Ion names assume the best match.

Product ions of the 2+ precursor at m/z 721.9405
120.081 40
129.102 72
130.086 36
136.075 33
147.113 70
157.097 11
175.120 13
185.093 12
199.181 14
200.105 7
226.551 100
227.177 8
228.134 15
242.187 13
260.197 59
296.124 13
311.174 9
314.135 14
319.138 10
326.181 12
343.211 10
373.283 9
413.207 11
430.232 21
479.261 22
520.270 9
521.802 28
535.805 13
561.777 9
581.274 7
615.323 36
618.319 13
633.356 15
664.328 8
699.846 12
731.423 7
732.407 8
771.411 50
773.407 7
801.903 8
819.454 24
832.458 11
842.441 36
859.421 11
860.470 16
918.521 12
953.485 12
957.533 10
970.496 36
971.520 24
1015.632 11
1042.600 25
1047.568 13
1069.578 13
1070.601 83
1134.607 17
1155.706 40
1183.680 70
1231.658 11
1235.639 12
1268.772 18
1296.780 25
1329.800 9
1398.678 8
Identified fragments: 147.113 is y(1), 260.197 is y(2), 373.283 is y(3), 1015.632 is y(8), 1329.800 is y(12), 228.134 is b(3), 731.423 is b(7), 860.470 is b(8), 957.533 is b(9), 479.261 is b(9)++, 1070.601 is b(10), 535.805 is b(10)++, 1183.680 is b(11), 1296.780 is b(12), 129.102 is y(1)-H2O, 130.086 is y(1)-NH3, 242.187 is y(2)-H2O, 311.174 is b(4)-H2O, 842.441 is b(8)-H2O, 1268.772 is a(12), 120.081 is immonium F
Best candidate: LGGTVFREPIILK (prob. 99%)
Modifications: none
Molecular formula: C68H115N17O17
Share of listed intensity explained: 45%
Specificity: one end was not made by the enzyme

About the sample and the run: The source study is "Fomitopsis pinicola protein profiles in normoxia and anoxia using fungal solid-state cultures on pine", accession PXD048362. The sample was prepared from Fomitopsis pinicola. The proteins were cleaved with trypsin. Mass spectrometer: Orbitrap Exploris 480.